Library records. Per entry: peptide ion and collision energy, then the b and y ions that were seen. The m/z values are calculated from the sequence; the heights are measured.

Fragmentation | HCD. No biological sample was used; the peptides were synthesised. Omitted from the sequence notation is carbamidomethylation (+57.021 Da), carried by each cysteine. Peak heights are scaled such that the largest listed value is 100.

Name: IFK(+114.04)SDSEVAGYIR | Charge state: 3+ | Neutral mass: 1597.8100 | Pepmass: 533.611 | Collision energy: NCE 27
175.119 / 18 <y1> | 261.160 / 13 <b2> | 288.203 / 29 <y2> | 290.166 / 9 <y5^2+>
451.266 / 13 <y3> | 461.219 / 8 <b7^2+> | 503.298 / 4 <b3> | 508.288 / 84 <y4>
579.325 / 100 <y5> | 669.836 / 15 <y11^2+> | 678.393 / 27 <y6> | 743.370 / 19 <y12^2+>
792.389 / 4 <b6> | 894.468 / 68 <y8> | 921.431 / 48 <b7> | 1020.500 / 8 <b8>
1096.527 / 3 <y10>

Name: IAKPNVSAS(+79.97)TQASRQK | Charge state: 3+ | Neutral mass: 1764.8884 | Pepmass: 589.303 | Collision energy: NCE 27
147.113 / 2 <y1> | 185.128 / 8 <b2> | 295.174 / 2 <y5^2+> | 313.223 / 8 <b3>
359.204 / 3 <y6^2+> | 409.728 / 7 <y7^2+> | 431.272 / 2 <y3> | 474.731 / 2 <b9^2+>
493.227 / 2 <y8^2+> | 518.305 / 6 <y4> | 572.261 / 4 <y10^2+> | 623.388 / 2 <b6>
710.420 / 3 <b7> | 717.400 / 3 <y6> | 727.343 / 100 <y13^2+> | 781.457 / 2 <b8>
791.391 / 15 <y14^2+> | 810.399 / 2 <b15^2+> | 826.909 / 9 <y15^2+>

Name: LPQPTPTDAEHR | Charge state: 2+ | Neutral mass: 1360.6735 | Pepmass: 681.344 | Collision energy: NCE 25
175.119 / 4 <y1> | 211.144 / 8 <b2> | 312.178 / 12 <y2> | 339.203 / 22 <b3>
413.196 / 4 <y7^2+> | 512.258 / 27 <y4> | 537.303 / 7 <b5> | 576.276 / 18 <y10^2+>
624.802 / 52 <y11^2+> | 825.385 / 16 <y7> | 850.430 / 8 <b8> | 926.433 / 3 <y8>
1023.485 / 100 <y9> | 1050.510 / 7 <b10> | 1151.544 / 12 <y10> | 1187.569 / 2 <b11>

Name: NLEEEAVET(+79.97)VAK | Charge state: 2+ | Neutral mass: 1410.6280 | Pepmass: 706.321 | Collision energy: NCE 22
147.113 / 9 <y1> | 218.150 / 10 <y2> | 228.134 / 79 <b2> | 357.177 / 38 <b3>
486.219 / 21 <b4> | 498.232 / 16 <y4> | 592.758 / 10 <y10^2+> | 615.262 / 9 <b5>
627.275 / 31 <y5> | 649.300 / 19 <y11^2+> | 686.299 / 21 <b6> | 726.343 / 40 <y6>
785.368 / 10 <b7> | 797.380 / 43 <y7> | 914.410 / 7 <b8> | 926.423 / 32 <y8>
1055.466 / 62 <y9> | 1184.508 / 100 <y10>

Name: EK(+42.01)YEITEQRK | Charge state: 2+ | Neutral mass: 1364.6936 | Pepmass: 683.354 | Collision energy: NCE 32
147.113 / 3 <y1> | 300.155 / 50 <b2> | 303.214 / 5 <y2> | 387.727 / 2 <y6^2+>
431.272 / 25 <y3> | 452.248 / 3 <y7^2+> | 463.219 / 14 <b3> | 533.780 / 18 <y8^2+>
560.315 / 16 <y4> | 592.261 / 7 <b4> | 618.833 / 16 <y9^2+> | 661.363 / 67 <y5>
774.447 / 58 <y6> | 903.489 / 62 <y7> | 1066.553 / 100 <y8>

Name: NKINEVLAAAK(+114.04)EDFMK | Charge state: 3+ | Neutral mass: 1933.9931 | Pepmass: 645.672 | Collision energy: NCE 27
147.113 / 50 <y1> | 243.145 / 19 <b2> | 300.161 / 18 <b5^2+> | 349.695 / 30 <b6^2+>
356.229 / 30 <b3> | 406.237 / 37 <b7^2+> | 441.756 / 42 <b8^2+> | 477.274 / 17 <b9^2+>
491.737 / 37 <y7^2+> | 527.255 / 66 <y8^2+> | 540.249 / 17 <y4> | 562.774 / 26 <y9^2+>
599.315 / 66 <b5> | 619.316 / 28 <y10^2+> | 669.291 / 40 <y5> | 698.383 / 100 <b6>
733.371 / 17 <y12^2+> | 790.393 / 38 <y13^2+> | 811.467 / 66 <b7> | 846.935 / 38 <y14^2+>
882.504 / 50 <b8> | 911.429 / 92 <y6> | 953.541 / 17 <b9> | 982.466 / 85 <y7>
1024.579 / 21 <b10> | 1053.503 / 87 <y8> | 1124.541 / 65 <y9> | 1237.625 / 29 <y10>